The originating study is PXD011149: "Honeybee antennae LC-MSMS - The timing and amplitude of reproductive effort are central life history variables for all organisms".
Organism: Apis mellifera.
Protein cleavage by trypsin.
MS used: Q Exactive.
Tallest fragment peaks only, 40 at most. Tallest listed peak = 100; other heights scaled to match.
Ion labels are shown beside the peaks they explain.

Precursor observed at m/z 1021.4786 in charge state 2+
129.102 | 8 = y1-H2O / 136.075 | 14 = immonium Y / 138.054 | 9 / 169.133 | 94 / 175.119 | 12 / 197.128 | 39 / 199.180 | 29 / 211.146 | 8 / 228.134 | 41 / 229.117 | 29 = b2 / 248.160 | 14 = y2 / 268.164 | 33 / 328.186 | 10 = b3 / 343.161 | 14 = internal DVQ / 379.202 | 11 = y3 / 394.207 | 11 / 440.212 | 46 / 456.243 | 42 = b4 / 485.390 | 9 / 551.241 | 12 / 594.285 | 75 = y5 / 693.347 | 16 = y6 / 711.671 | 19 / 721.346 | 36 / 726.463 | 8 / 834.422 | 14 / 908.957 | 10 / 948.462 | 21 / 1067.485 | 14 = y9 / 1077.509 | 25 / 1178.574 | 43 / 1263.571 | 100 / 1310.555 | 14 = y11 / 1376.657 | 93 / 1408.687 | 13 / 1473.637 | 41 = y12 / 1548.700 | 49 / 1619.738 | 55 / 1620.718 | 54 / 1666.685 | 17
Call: IDVQIYQDDQMVSQMTK (confident)
Calculated mass: 2040.9496 Da | Precursor error: -3.4 ppm | Matched intensity: 25% | Backbone bonds with an ion: 10 of 16 | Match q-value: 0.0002 | Protein match: Uncharacterized protein LOC552366 (LOC552366, A0A7M7IT76) | Position in protein: 97-113 | Protein's organism: Apis mellifera | Measured neutral mass: 2040.943 Da
Probable second peptide in the scan: LIPVAGDIGEENLGLSSSDR, charge 2, m/z 1021.52; its peaks: y1 175.119, y5 551.241, y7 721.346, y10 1077.509, y12 1263.571, y13 1376.657, y15 1548.700, y16 1619.738